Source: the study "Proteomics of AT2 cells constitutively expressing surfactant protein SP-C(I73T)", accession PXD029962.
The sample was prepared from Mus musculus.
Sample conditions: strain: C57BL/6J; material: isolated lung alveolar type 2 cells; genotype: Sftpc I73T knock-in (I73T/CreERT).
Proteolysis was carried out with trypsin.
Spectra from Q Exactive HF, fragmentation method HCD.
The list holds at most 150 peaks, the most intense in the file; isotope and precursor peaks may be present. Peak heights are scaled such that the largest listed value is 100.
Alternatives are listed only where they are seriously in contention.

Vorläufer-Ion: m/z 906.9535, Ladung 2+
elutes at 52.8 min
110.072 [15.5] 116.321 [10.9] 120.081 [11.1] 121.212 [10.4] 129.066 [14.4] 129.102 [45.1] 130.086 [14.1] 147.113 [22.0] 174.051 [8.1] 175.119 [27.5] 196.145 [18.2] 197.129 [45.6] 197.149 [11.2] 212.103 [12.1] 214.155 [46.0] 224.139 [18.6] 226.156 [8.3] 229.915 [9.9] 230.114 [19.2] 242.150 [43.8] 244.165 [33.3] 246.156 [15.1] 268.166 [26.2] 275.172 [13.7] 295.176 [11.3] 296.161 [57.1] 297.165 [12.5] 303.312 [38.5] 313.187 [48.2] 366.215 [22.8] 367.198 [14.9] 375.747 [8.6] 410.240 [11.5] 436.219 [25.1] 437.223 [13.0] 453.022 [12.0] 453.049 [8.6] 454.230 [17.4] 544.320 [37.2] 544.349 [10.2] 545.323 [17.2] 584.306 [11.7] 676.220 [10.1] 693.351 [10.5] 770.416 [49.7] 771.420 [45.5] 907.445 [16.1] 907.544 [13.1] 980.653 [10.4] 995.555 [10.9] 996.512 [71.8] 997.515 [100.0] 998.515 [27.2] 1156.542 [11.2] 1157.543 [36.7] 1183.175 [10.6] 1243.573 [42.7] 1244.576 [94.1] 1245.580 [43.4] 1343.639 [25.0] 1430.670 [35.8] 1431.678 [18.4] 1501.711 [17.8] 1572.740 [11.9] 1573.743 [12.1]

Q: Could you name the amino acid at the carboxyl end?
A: R (arginine).

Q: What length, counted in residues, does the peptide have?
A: Residues: 17.

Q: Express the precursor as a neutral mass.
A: Applying (m/z − 1.00728) × 2 yields 1811.892 Da.

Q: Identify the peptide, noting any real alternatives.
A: QLAASVSC[Carbamidomethyl]PEPEGQIAR 0.99

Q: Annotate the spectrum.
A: 175.12 is y1, 212.10 is internal AAS-H2O, 214.16 is a2, 224.14 is b2-H2O, 230.11 is internal AAS, 242.15 is b2, 246.16 is y2, 295.18 is b3-H2O, 296.16 is b3-NH3, 297.17 is b3-NH3 13C, 313.19 is b3, 366.22 is b4-H2O, 367.20 is b4-NH3, 454.23 is b5-NH3, 544.32 is y5, 545.32 is y5 13C, 770.42 is y7, 771.42 is y7 13C, 996.51 is y9, 1156.54 is y10, 1243.57 is y11

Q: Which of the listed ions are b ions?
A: b2 and b3.

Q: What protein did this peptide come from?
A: Nesprin-2 (Syne2, Q6ZWQ0), residues 4890 to 4906.

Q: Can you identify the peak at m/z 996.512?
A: The peak at m/z 996.512 comes from y9, that is, the last 9 residues (PEPEGQIAR), charge 1+.